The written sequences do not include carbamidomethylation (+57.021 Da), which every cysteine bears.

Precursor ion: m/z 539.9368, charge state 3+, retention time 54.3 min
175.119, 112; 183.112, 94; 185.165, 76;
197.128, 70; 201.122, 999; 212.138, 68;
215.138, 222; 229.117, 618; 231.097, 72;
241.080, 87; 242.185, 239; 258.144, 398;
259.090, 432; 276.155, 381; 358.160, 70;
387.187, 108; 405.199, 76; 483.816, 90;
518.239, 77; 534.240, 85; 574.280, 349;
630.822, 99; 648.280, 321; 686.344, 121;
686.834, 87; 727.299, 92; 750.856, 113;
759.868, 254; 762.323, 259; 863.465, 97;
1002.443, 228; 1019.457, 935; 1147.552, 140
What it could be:
1) VEELKGSLNNEEEK | confident
Mods: none; Calculated monoisotopic mass: 1616.7893 Da; Precursor error: -0.5 ppm; Cleavages seen: 10 of 13; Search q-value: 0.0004
Explained peaks:
201.12 → a2
229.12 → b2
231.10 → int. EE-CO
241.08 → int. EE-H2O
242.19 → int. LK
258.14 → y2-H2O
259.09 → int. EE
276.16 → y2
358.16 → b3
387.19 → y3-H2O
405.20 → y3
534.24 → y4
574.28 → y10^2+
630.82 → y11^2+
648.28 → y5
686.34 → y12-H2O^2+
686.83 → y12-NH3^2+
750.86 → y13-H2O^2+
759.87 → y13^2+
762.32 → y6
1002.44 → y9-NH3
1019.46 → y9
1147.55 → y10

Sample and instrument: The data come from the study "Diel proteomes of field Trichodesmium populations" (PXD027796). Peptides were generated by digestion with trypsin. Instrument used: Q Exactive HF.